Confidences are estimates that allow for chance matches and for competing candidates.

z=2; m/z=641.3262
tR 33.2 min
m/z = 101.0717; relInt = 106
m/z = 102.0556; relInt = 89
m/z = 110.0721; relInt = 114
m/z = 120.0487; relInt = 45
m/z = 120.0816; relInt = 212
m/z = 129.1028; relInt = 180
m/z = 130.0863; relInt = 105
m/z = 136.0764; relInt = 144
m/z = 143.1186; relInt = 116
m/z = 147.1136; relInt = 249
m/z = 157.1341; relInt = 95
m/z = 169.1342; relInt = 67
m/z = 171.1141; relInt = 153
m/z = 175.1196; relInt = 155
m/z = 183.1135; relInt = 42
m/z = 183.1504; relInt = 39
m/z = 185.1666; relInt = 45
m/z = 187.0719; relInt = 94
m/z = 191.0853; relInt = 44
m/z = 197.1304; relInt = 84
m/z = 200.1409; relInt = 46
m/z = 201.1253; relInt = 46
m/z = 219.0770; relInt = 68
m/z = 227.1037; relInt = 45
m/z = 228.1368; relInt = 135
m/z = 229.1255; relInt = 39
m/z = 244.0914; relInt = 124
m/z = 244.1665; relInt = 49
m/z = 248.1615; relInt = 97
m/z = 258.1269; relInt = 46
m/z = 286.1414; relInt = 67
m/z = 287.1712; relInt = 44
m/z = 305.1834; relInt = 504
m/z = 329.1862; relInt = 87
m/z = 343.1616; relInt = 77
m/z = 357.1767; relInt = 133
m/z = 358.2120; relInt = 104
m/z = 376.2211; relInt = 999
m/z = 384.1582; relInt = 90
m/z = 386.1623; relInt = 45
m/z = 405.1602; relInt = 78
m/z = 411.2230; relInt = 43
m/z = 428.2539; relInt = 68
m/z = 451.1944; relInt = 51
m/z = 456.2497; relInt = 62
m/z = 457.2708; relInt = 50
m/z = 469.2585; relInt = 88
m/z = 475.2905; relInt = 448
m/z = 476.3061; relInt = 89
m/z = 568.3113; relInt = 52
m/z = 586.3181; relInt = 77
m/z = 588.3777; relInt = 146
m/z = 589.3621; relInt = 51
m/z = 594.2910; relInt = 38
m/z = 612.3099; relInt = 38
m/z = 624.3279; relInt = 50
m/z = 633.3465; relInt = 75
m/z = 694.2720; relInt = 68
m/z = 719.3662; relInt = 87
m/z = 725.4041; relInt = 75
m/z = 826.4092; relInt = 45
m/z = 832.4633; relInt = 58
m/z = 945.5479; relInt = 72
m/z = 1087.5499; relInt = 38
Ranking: {"LGGEVSC[+47.9847]LVAGTK": "90%"}
Chemical formula: C52H92N14O21S; Theoretical neutral mass: 1280.6282 Da; Precursor mass error: +7.5 ppm; Intensity explained: 60%; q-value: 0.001; Observed mass: 1280.638 Da
Annotated peaks: y1 = 147.1136, y2 = 248.1615, y3 = 305.1834, y4 = 376.2211, y5 = 475.2905, y6 = 588.3777, y8 = 826.4092, b2 = 171.1141, b3 = 228.1368, b4 = 357.1767, b5 = 456.2497, b7 = 694.2720, y1-H2O = 129.1028, y1-NH3 = 130.0863, y3-H2O = 287.1712, y4-H2O = 358.2120, y5-H2O = 457.2708, a2 = 143.1186, a3 = 200.1409, a4 = 329.1862, a5 = 428.2539, internal GE = 187.0719, internal GEV = 286.1414, internal GGEV = 343.1616, imm E = 102.0556

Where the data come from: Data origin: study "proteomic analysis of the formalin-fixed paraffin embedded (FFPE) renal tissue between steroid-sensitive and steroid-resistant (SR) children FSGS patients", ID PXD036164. The material is from Homo sapiens. The sample: material: kidney biopsy, formalin-fixed paraffin-embedded; clinical group: focal segmental glomerulosclerosis (children). Digestion: trypsin. Setup: Q Exactive HF, HCD.